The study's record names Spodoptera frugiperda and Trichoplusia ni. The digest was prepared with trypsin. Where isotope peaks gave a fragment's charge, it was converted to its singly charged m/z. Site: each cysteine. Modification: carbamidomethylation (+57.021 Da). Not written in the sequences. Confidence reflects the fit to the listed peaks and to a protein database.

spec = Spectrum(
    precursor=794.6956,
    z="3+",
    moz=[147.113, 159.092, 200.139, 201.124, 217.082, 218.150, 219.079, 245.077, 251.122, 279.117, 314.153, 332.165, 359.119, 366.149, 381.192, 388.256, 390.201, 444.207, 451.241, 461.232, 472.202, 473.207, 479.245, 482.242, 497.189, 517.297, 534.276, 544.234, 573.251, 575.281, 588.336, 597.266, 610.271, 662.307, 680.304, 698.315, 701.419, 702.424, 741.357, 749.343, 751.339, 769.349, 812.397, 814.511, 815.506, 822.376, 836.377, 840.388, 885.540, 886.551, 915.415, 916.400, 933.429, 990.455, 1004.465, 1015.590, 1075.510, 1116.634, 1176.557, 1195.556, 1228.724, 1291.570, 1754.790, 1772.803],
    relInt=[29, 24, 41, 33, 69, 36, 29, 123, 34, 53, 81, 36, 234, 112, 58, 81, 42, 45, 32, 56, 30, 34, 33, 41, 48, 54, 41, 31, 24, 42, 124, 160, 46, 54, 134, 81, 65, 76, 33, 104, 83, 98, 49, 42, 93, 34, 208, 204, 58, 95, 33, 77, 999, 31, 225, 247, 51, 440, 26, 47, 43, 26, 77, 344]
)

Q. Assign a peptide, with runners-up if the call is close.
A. {"ISMFMPPWTDTAAPSSSNANEK": 0.99}

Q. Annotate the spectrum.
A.
147.113: y1
159.092: immonium W
201.124: b2
217.082: internal TD
219.079: internal SM
251.122: internal MF-CO
279.117: internal MF
314.153: b3-H2O
332.165: b3
366.149: internal SMF
381.192: internal PPW
390.201: y3
444.207: y4-NH3
461.232: y4
482.242: internal PPWT
497.189: internal SMFM
544.234: internal PSSSNA
575.281: y5
597.266: internal PPWTD
610.271: b5
662.307: y6
698.315: internal PPWTDT
749.343: y7
836.377: y8
915.415: y9-H2O
916.400: y9-NH3
933.429: y9
990.455: b8
1004.465: y10
1075.510: y11
1176.557: y12
1291.570: y13
1754.790: y17-H2O
1772.803: y17

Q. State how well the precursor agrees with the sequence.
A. The computed m/z is 794.6962; the error is therefore -0.8 ppm.

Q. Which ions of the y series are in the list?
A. y1, y3, y4, y5, y6, y7, y8, y9, y10, y11, y12, y13 and y17.

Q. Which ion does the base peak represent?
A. The ion at m/z 933.429 is y9, corresponding to the last 9 residues (PSSSNANEK), charge 1+.

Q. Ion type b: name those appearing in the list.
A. b2, b3, b5 and b8.